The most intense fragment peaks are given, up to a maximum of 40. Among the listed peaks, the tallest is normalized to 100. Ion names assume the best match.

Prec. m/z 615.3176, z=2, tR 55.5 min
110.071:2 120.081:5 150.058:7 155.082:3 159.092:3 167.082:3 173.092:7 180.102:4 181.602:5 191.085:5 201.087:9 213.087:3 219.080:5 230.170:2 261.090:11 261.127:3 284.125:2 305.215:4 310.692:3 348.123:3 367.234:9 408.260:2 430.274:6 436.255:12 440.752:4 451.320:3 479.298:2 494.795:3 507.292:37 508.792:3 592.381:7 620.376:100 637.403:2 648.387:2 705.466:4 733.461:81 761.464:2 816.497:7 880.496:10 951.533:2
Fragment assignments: 150.058 y1 +M; 436.255 b1 +[TMTpro]-M; 507.292 b2 +A; 620.376 b3 +L; 733.461 b4 +L; 880.496 b5 +M[Oxidation]; 951.533 b6 +A; 261.090 y2-H2O; 816.497 b5-CH4SO; 408.260 a1; 479.298 a2; 592.381 a3; 705.466 a4; 173.092 AE-CO internal; 191.085 M[Oxidation]A-CO internal; 201.087 AE internal; 219.080 M[Oxidation]A internal; 261.127 LM[Oxidation] internal; 348.123 M[Oxidation]AE internal; 305.215 tag ion
Top hit: [TMTpro]-MALLM[Oxidation]AEM
ID confidence: very high
Calculated mass: 1228.6190 Da | Backbone bonds with an ion: 7 of 7 | Protein match: Vinculin (Vcl, Q64727) | Termini: one end was not made by the enzyme | Order not shown by the fragments: none

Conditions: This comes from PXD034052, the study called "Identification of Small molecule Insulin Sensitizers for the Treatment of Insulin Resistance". The sample analysed here came from Mus musculus. Sample conditions: multiplex: pooled TMTpro-16plex channels of mixed experimental conditions. Digestion was done with trypsin. Instrument = Orbitrap Eclipse; fragmentation = HCD.